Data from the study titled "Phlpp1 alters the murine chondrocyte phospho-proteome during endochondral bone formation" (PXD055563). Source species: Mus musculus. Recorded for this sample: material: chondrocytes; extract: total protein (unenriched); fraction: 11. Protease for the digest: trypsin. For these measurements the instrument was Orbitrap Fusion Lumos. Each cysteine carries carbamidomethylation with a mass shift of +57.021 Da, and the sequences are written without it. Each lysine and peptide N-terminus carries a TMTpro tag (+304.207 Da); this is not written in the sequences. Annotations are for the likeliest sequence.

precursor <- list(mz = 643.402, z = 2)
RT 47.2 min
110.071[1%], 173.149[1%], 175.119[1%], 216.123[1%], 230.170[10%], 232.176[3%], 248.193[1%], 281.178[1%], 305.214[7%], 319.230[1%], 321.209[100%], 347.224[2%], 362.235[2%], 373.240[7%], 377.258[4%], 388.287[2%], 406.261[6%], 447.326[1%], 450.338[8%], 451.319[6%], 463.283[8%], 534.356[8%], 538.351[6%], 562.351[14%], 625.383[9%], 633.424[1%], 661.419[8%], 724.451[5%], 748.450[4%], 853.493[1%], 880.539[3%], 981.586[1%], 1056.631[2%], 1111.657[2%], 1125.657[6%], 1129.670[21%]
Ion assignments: 451.32 y1 +K; 538.35 y2 +S; 625.38 y3 +S; 724.45 y4 +V; 880.54 y6 +GV; 406.26 b1 +T; 463.28 b2 +G; 562.35 b3 +V; 661.42 b4 +V; 748.45 b5 +S; 534.36 a3; 633.42 a4; 305.21 cleaved tag
What it could be:
  TGVVSSK [almost certain, 99%]
Molecular formula: C44[13C]14H102N10[15N]4O17 | Backbone bonds with an ion: 6 of 6 | Protein match: FAT atypical cadherin 1 (Fat1, A0A1L1SQU7) | Position in protein: 1308-1314 | Observed mass: 1284.789 Da | Order taken from the database: none